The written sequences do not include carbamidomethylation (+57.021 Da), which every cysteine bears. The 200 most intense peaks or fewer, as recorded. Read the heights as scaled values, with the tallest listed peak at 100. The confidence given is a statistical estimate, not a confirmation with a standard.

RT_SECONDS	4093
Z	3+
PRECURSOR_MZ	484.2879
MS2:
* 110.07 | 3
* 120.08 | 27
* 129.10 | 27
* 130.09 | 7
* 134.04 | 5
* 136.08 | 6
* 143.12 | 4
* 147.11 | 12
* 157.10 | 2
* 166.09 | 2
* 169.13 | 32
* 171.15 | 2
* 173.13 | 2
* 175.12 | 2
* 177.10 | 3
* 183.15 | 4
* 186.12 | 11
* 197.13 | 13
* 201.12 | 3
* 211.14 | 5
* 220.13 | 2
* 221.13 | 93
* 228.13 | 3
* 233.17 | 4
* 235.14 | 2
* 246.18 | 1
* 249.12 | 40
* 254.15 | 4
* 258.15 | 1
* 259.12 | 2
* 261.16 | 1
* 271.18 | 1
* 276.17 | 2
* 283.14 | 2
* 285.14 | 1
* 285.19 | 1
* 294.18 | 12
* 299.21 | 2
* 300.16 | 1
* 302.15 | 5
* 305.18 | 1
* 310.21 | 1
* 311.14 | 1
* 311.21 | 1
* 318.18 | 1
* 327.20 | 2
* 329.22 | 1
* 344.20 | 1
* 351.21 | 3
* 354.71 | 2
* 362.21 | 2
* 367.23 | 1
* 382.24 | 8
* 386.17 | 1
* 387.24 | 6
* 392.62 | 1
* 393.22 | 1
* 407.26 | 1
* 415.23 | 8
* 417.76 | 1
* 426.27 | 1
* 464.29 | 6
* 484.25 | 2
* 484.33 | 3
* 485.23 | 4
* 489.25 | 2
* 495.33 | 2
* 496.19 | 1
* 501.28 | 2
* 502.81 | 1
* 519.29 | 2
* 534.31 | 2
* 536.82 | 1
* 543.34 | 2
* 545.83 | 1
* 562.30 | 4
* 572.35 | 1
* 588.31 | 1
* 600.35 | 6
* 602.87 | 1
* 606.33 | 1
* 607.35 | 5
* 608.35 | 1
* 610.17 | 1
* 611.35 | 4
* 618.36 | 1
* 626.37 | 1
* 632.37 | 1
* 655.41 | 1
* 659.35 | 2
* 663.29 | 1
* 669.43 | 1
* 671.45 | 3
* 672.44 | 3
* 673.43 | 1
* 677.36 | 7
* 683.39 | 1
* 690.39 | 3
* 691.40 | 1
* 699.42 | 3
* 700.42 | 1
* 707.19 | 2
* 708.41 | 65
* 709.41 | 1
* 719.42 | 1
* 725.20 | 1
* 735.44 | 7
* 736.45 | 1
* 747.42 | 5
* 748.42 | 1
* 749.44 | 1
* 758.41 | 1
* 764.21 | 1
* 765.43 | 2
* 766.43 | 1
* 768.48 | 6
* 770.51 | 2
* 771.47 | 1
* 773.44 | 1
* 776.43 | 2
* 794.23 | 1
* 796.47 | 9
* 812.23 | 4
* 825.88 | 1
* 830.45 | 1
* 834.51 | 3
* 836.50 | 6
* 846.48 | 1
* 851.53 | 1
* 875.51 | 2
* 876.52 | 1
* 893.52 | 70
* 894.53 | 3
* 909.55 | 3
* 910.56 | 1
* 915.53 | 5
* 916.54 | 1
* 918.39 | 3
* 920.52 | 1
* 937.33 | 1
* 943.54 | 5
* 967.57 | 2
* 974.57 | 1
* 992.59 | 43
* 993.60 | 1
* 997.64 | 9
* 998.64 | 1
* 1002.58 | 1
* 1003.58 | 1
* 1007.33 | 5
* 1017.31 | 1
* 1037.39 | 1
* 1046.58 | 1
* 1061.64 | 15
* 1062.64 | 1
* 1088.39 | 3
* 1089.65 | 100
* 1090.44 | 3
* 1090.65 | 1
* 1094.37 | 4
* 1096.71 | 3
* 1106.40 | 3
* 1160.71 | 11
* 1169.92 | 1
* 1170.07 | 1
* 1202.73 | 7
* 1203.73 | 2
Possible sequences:
1. TFLPVGKPFGIFK - 99%
Modified residues: none
Formula: C74H111N15O15
Monoisotopic mass: 1449.8384 Da
Precursor mass error: +2.4 ppm
Backbone bonds with an ion: 11 of 12
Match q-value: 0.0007
Measured neutral mass: 1449.842 Da
Fragment assignments: 1089.65 [y10] | 221.13 [a2] | 893.52 [y8] | 708.41 [y6] | 992.59 [y9] | 249.12 [b2] | 169.13 [PV-CO internal] | 120.08 [imm F] | 129.10 [y1-H2O] | 197.13 [PV internal] | 147.11 [y1] | 294.18 [y2] | 186.12 [GK internal] | 415.23 [PFGI internal] | 382.24 [PVGK internal] | 1202.73 [y11] | 130.09 [y1-NH3] | 464.29 [y4] | 836.50 [y7] | 302.15 [PFG internal] | 211.14 [LP internal] | 611.35 [y5] | 233.17 [FL-CO internal] | 183.15 [LP-CO internal] | 254.15 [PVG internal] | 562.30 [PFGIF internal] | 894.53 [y8+i] | 276.17 [y2-H2O] | 362.21 [b3] | 157.10 [VG internal] | 1203.73 [y11+i] | 354.71 [y6²⁺] | 285.19 [VGK internal] | 318.18 [FGI internal] | 367.23 [LPVG internal] | 709.41 [y6+i] | 310.21 [LPV internal] | 261.16 [FL internal] | 344.20 [b3-H2O] | 407.26 [y3] | 626.37 [PVGKPF internal] | 993.60 [y9+i] | 311.21 [LPV internal+i] | 1090.65 [y10+i]
Probable co-eluting peptide: GSFKVSAVVGGLVKTIM[+15.9949]VK (4+), giving 246.18 [y2] | 393.22 [y3] | 519.29 [b5] | 606.33 [b6] | 607.35 [y5] | 677.36 [b7] | 735.44 [y6] | 776.43 [b8] | 834.51 [y7] | 1061.64 [y10] | 1160.71 [y11]

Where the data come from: Digestion of the proteins employed trypsin. The instrument in this experiment was Orbitrap Exploris 480.